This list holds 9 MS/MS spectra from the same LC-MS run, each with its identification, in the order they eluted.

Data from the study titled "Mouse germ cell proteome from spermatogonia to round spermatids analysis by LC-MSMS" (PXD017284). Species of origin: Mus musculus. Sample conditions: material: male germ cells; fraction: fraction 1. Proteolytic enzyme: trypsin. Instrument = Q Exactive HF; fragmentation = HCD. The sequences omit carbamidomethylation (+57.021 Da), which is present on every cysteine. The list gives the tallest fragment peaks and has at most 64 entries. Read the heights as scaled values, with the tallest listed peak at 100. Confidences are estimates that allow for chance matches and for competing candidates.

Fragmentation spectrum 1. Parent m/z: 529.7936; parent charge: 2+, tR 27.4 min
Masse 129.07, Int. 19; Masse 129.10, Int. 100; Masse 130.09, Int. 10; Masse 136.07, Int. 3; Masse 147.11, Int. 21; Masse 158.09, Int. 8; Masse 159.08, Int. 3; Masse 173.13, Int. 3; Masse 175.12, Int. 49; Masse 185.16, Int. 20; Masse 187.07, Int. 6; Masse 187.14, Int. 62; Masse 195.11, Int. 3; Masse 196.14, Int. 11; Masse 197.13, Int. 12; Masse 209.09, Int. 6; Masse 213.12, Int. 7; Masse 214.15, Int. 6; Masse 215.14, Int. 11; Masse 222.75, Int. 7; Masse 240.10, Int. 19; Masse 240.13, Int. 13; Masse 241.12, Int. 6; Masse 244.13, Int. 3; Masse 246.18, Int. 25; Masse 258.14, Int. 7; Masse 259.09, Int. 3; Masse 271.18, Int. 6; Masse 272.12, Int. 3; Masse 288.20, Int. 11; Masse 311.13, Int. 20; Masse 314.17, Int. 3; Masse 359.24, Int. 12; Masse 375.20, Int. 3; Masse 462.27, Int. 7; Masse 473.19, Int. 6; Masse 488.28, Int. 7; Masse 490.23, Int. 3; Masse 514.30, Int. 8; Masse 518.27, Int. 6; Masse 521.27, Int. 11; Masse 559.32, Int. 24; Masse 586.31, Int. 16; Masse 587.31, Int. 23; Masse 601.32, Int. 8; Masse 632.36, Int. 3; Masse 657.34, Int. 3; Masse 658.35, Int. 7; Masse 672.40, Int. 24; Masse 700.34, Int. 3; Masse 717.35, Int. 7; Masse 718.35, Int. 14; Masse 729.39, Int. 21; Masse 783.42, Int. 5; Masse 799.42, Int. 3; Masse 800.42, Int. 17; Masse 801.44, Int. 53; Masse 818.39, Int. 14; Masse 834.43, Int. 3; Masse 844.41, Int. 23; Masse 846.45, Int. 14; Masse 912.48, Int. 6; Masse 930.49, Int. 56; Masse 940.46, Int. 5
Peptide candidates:
  KEELAEALR, probability 99%
Monoisotopic mass: 1057.5768 Da
Ion assignments: {"158.09": "y1-NH3", "175.12": "y1", "240.13": "b2-H2O", "241.12": "b2-NH3", "258.14": "b2", "271.18": "y2-NH3", "272.12": "int AEA", "288.20": "y2", "314.17": "int ELA", "359.24": "y3", "488.28": "y4", "559.32": "y5", "672.40": "y6", "700.34": "b6", "801.44": "y7", "930.49": "y8"}

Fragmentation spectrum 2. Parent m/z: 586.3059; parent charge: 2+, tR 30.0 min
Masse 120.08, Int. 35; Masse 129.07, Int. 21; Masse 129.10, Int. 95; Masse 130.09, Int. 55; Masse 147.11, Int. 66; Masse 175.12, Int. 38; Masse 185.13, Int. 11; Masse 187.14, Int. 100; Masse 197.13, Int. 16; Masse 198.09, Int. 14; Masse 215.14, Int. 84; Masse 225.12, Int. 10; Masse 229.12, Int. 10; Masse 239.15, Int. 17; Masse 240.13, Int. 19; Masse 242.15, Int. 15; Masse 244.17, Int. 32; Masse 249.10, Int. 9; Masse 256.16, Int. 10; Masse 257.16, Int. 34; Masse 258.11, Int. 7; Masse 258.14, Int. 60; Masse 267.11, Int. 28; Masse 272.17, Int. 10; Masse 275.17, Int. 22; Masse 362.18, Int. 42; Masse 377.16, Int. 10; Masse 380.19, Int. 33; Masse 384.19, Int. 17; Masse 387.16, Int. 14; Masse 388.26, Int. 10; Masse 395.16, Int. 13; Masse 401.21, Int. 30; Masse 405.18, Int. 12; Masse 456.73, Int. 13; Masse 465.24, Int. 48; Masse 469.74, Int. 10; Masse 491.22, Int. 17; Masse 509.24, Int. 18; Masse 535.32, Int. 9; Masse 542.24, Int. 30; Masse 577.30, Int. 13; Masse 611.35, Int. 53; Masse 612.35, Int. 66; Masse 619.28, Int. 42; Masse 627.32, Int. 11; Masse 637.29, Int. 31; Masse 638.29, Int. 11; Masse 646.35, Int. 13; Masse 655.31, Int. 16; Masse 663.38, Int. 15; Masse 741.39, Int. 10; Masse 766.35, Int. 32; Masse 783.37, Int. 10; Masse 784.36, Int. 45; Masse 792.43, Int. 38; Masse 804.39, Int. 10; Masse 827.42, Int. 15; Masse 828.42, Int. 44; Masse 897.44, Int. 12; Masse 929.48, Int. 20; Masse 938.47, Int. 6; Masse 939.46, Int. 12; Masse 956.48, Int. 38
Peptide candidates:
  EIHEQFLQK, probability 99%
Monoisotopic mass: 1170.6033 Da
Ion assignments: {"120.08": "imm. F", "129.10": "y1-H2O", "130.09": "y1-NH3", "147.11": "y1", "215.14": "a2", "225.12": "b2-H2O", "242.15": "int LQ", "249.10": "int HE-H2O", "257.16": "y2-H2O", "258.14": "y2-NH3", "267.11": "int HE", "275.17": "y2", "362.18": "b3-H2O", "377.16": "int HEQ-H2O", "380.19": "b3", "387.16": "int EQF-H2O", "388.26": "y3", "395.16": "int HEQ", "405.18": "int EQF", "456.73": "y7-NH3++", "465.24": "y7++", "491.22": "b4-H2O", "509.24": "b4", "535.32": "y4", "542.24": "int HEQF", "577.30": "parent-H2O++", "619.28": "b5-H2O", "637.29": "b5", "646.35": "y5-NH3", "663.38": "y5", "766.35": "b6-H2O", "784.36": "b6", "792.43": "y6", "897.44": "b7", "929.48": "y7"}

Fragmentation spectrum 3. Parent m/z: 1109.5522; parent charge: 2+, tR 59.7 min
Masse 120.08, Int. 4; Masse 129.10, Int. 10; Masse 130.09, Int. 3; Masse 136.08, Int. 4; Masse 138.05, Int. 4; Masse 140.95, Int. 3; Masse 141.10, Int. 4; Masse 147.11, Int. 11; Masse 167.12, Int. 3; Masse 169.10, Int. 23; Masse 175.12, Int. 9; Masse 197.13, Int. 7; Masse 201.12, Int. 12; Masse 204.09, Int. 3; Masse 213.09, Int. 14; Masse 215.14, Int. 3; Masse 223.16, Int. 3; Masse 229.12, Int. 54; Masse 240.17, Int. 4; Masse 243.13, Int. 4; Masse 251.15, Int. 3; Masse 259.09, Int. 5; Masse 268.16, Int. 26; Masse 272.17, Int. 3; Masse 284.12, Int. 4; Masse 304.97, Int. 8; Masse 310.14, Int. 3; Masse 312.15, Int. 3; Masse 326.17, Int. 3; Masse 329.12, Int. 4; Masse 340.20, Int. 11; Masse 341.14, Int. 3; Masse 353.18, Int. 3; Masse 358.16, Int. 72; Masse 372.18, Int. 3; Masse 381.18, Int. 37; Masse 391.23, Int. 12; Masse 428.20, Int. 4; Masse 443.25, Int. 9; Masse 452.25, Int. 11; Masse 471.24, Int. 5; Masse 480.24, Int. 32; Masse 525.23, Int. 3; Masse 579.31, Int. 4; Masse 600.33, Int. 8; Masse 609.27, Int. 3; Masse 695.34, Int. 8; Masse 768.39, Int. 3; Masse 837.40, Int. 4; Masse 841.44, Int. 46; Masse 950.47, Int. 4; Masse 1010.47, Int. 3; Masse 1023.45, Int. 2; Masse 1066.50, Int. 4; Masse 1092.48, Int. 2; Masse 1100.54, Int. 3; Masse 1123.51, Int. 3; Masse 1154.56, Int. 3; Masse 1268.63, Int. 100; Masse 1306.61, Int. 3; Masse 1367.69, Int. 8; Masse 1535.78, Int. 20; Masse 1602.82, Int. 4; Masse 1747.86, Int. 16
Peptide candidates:
  VEEIPDPAVPACVPSGPGEAVK, probability 90%
Monoisotopic mass: 2217.0987 Da
Ion assignments: {"129.10": "y1-H2O", "130.09": "y1-NH3", "141.10": "int PA-CO", "147.11": "y1", "169.10": "int PA", "197.13": "int VP", "201.12": "a2", "213.09": "int PD", "215.14": "int EI-CO", "229.12": "b2", "243.13": "int EI", "259.09": "int EE", "268.16": "int PAV", "284.12": "int DPA", "310.14": "int PDP", "326.17": "int IPD", "329.12": "int PAC", "341.14": "int GPGE", "358.16": "b3", "372.18": "int EEI", "381.18": "int PDPA", "428.20": "int VPAC", "443.25": "a4", "471.24": "b4", "480.24": "int PDPAV", "600.33": "y6", "768.39": "y16++", "841.44": "y9", "950.47": "b9", "1100.54": "y11", "1154.56": "y12-NH3", "1268.63": "y13", "1367.69": "y14", "1535.78": "y16", "1747.86": "y18"}

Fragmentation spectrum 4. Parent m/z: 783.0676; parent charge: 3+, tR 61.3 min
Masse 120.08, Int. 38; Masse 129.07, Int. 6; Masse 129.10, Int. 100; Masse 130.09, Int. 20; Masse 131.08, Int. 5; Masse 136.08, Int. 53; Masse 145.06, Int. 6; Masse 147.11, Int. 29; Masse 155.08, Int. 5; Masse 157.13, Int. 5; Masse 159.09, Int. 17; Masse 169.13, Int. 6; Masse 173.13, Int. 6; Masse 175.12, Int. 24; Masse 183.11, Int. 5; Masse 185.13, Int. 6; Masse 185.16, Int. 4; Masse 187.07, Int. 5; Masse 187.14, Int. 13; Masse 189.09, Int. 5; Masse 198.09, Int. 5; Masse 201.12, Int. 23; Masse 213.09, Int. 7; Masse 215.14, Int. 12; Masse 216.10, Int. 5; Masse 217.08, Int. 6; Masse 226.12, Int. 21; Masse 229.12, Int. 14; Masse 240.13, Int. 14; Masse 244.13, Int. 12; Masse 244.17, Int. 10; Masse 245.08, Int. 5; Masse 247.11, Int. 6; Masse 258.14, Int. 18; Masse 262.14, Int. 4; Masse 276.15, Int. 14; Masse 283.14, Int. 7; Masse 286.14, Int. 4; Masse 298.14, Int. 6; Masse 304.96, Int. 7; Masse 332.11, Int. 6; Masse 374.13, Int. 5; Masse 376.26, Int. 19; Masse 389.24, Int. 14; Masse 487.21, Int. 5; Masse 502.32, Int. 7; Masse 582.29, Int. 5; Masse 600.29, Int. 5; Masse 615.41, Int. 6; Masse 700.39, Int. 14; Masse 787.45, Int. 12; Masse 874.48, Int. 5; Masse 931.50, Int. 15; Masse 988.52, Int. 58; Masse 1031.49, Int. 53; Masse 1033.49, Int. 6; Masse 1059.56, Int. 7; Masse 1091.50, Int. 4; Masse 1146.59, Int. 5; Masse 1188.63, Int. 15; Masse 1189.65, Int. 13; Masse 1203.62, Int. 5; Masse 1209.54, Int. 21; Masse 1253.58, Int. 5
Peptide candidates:
  KLNSGSLSEDLGSAGGSGDIILEK, probability 99%
Monoisotopic mass: 2346.1914 Da
Ion assignments: {"129.10": "y1-H2O", "130.09": "y1-NH3", "147.11": "y1", "198.09": "int GSA-H2O", "216.10": "int GSA", "258.14": "y2-H2O", "276.15": "y2", "332.11": "int SED", "389.24": "y3", "502.32": "y4", "615.41": "y5", "700.39": "b7", "787.45": "y7", "874.48": "y8", "931.50": "y9", "988.52": "y10", "1031.49": "b10", "1059.56": "y11", "1146.59": "y12", "1203.62": "y13"}

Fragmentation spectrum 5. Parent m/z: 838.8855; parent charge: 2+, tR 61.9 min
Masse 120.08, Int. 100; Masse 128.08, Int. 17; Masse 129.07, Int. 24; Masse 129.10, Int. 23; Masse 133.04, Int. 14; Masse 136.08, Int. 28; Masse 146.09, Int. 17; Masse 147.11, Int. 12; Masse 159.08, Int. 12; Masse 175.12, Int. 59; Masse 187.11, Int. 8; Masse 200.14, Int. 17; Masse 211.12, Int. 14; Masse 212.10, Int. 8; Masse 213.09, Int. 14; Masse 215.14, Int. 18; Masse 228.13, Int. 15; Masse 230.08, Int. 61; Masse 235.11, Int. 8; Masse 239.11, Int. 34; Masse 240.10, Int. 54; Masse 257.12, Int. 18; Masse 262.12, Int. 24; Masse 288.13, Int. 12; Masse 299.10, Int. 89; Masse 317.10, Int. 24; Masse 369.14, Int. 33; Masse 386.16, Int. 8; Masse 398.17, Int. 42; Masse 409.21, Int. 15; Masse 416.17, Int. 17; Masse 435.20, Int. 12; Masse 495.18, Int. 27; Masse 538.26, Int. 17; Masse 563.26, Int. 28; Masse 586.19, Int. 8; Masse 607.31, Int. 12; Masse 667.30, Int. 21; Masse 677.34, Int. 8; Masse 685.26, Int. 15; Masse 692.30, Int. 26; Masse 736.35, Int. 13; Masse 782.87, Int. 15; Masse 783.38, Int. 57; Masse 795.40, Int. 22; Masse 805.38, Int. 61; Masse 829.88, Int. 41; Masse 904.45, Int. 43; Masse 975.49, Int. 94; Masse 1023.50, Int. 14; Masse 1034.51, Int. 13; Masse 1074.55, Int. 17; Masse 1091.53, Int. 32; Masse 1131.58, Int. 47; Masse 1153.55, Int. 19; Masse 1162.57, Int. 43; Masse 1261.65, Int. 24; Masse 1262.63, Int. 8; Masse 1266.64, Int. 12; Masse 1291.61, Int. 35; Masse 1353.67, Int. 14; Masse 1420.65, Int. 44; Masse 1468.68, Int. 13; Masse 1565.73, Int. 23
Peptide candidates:
  QQECGVAVLEQMER, probability 99%
Monoisotopic mass: 1675.7658 Da
Ion assignments: {"133.04": "imm. C(cam)", "175.12": "y1", "228.13": "int GVA", "239.11": "b2-H2O", "240.10": "b2-NH3", "257.12": "b2", "369.14": "b3-NH3", "386.16": "b3", "435.20": "y3", "563.26": "y4", "586.19": "b5-NH3", "685.26": "b6-NH3", "692.30": "y5", "805.38": "y6", "829.88": "parent-H2O++", "904.45": "y7", "975.49": "y8", "1074.55": "y9", "1131.58": "y10", "1291.61": "y11", "1420.65": "y12"}
Likely also present: NDSVVAGGGAIEMELSK (2+), giving y1 147.11, b2 230.08, b4 416.17, y6 736.35, y10 1034.51, y11 1091.53, y12 1162.57

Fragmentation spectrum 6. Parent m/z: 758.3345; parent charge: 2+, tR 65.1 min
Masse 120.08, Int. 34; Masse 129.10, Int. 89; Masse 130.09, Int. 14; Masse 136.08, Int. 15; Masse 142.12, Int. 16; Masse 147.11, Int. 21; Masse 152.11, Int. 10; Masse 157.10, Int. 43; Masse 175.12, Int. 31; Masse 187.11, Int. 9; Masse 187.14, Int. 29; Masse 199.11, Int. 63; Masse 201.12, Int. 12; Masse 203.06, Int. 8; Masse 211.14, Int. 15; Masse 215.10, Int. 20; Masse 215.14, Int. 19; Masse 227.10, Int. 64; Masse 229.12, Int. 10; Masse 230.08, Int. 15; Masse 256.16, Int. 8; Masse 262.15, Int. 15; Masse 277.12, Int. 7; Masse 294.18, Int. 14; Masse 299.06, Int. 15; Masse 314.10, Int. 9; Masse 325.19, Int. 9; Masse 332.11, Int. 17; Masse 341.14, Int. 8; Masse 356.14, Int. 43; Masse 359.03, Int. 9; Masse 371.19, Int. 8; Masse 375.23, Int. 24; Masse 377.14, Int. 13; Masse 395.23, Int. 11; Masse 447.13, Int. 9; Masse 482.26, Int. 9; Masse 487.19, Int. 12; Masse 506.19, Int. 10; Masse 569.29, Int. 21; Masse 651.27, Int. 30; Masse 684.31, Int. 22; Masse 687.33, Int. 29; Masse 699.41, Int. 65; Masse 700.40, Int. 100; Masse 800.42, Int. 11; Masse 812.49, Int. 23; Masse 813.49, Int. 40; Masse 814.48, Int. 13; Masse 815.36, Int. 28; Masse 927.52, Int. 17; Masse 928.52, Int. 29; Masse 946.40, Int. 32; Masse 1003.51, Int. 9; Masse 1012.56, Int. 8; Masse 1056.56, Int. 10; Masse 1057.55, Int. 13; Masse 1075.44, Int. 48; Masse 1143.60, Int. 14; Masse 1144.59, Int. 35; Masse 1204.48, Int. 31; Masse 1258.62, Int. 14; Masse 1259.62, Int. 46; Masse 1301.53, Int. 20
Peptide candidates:
  LTPEEMMDSSTFK, probability 99%
Monoisotopic mass: 1514.6633 Da
Ion assignments: {"120.08": "imm. F", "129.10": "y1-H2O", "130.09": "y1-NH3", "147.11": "y1", "187.14": "a2", "215.14": "b2", "294.18": "y2", "356.14": "int PEE", "395.23": "y3", "482.26": "y4", "487.19": "int PEEM", "569.29": "y5", "651.27": "y11++", "815.36": "y7", "946.40": "y8", "1075.44": "y9", "1204.48": "y10", "1301.53": "y11"}

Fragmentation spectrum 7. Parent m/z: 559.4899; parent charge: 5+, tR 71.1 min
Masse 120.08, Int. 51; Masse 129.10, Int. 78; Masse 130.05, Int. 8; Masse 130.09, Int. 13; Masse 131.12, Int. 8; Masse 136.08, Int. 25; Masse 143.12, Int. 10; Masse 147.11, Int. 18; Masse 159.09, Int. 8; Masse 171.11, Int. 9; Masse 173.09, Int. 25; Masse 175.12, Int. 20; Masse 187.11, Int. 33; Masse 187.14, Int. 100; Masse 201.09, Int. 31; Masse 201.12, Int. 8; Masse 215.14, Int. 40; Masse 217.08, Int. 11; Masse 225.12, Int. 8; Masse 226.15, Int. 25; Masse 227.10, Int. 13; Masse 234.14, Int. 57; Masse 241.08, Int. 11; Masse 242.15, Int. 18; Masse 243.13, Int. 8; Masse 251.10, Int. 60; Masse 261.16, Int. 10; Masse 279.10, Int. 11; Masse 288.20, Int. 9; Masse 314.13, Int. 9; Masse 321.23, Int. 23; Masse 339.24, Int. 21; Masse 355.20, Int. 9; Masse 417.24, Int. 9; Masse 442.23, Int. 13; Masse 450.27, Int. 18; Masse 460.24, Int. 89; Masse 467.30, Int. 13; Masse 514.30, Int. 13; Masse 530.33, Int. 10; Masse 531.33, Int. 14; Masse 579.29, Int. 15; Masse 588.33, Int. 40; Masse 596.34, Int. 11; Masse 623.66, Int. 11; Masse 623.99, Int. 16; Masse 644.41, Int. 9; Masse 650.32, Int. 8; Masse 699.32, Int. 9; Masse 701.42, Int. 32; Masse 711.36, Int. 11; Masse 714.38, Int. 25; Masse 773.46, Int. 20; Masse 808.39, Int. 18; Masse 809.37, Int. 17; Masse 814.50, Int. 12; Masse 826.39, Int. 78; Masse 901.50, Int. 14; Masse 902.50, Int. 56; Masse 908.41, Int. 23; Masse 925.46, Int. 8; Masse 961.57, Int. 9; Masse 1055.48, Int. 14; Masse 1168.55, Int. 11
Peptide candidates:
  KPLQEDDVAEIQHAEEFLIKPESK, probability 99%
Monoisotopic mass: 2792.4232 Da
Ion assignments: {"120.08": "imm. F", "129.10": "y1-H2O", "130.09": "y1-NH3", "143.12": "int VA-CO", "147.11": "y1", "171.11": "int VA", "173.09": "y3-H2O++", "201.09": "int AE", "215.14": "int EI-CO", "217.08": "int ES", "225.12": "int EI-H2O", "226.15": "b2", "227.10": "int PE", "234.14": "y2", "242.15": "int LQ", "243.13": "int EI", "261.16": "int FL", "314.13": "int PES", "321.23": "b3-H2O", "339.24": "b3", "355.20": "int KPE", "442.23": "y4-H2O", "450.27": "b4-NH3", "460.24": "y4", "467.30": "b4", "588.33": "y5", "596.34": "b5", "623.66": "y16+++", "623.99": "y16+++ iso1", "701.42": "y6", "711.36": "b6", "714.38": "y12++", "808.39": "b7-H2O", "809.37": "b7-NH3", "814.50": "y7", "826.39": "b7", "908.41": "b16-NH3++", "925.46": "b8", "961.57": "y8"}

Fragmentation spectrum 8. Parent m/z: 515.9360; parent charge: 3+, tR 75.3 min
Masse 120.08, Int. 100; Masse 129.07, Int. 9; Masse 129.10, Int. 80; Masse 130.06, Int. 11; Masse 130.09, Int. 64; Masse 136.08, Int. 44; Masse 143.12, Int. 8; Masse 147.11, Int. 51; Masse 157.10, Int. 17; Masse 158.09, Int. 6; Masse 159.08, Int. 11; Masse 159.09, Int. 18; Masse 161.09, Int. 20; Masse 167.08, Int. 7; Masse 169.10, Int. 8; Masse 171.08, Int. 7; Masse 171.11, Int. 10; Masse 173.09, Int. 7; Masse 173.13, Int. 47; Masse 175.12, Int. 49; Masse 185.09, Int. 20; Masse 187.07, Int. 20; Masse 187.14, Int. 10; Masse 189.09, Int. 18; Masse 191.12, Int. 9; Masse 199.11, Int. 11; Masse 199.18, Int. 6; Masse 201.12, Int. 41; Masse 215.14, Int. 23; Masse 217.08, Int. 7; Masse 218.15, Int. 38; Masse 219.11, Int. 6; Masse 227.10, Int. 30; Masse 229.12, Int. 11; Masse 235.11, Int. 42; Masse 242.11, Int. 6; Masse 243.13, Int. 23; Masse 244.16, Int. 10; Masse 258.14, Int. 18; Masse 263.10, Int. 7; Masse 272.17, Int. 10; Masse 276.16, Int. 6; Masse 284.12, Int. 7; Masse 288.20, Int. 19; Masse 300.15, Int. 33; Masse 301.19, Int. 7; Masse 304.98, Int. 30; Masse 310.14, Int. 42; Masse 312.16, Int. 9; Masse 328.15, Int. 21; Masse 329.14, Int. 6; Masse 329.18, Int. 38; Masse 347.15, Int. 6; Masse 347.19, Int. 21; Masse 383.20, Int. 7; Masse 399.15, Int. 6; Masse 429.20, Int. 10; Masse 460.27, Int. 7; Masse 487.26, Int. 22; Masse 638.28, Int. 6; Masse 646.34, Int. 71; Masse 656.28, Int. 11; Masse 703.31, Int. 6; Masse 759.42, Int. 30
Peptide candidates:
  TSASPETLLGEIEAK, probability 99%
Monoisotopic mass: 1544.7934 Da
Ion assignments: {"129.10": "y1-H2O", "130.09": "y1-NH3", "147.11": "y1", "161.09": "a2", "171.08": "b2-H2O", "189.09": "b2", "201.12": "y2-NH3", "218.15": "y2", "242.11": "b3-H2O", "300.15": "int LGE", "310.14": "int PET-H2O", "328.15": "int PET", "329.14": "b4-H2O", "329.18": "y3-H2O", "347.15": "b4", "347.19": "y3", "429.20": "int GEIE", "460.27": "y4", "646.34": "y6", "656.28": "b7-H2O", "759.42": "y7"}

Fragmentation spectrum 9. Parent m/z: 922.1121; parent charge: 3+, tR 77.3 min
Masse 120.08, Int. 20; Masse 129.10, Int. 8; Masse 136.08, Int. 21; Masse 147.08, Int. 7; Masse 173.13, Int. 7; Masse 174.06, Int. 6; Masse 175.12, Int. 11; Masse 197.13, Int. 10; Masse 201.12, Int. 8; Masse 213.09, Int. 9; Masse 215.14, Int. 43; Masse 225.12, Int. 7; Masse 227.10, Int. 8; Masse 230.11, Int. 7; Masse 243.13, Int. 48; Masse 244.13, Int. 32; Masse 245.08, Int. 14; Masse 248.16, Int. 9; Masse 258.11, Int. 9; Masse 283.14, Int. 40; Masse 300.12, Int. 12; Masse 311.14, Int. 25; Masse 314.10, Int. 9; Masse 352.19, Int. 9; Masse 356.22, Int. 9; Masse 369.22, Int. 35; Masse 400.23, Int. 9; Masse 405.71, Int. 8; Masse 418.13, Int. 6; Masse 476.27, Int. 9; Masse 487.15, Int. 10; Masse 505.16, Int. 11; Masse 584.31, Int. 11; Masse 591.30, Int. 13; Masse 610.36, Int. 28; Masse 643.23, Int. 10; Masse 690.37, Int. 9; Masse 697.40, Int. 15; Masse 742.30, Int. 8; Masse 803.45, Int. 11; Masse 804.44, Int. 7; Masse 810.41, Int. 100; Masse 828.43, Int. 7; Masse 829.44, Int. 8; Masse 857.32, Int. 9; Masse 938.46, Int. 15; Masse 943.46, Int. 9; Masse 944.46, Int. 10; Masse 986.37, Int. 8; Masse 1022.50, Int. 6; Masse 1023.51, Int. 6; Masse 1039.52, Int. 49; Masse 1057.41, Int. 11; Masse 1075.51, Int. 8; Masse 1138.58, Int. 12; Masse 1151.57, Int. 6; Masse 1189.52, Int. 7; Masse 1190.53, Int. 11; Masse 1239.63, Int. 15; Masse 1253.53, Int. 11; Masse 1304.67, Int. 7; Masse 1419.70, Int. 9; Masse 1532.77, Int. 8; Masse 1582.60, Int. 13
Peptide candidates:
  EIIPDSPMDVDEALTVTQPESQPPR, probability 90%
Monoisotopic mass: 2763.3273 Da
Ion assignments: {"173.13": "int TV-CO", "175.12": "y1", "201.12": "int TV", "213.09": "int PD", "215.14": "a2", "225.12": "b2-H2O", "227.10": "int PE", "230.11": "int TQ", "243.13": "b2", "245.08": "int DE", "300.12": "int PDS", "352.19": "y3-NH3", "356.22": "b3", "369.22": "y3", "405.71": "y7++", "584.31": "y5", "810.41": "y7", "938.46": "y8", "1039.52": "y9", "1138.58": "y10", "1239.63": "y11"}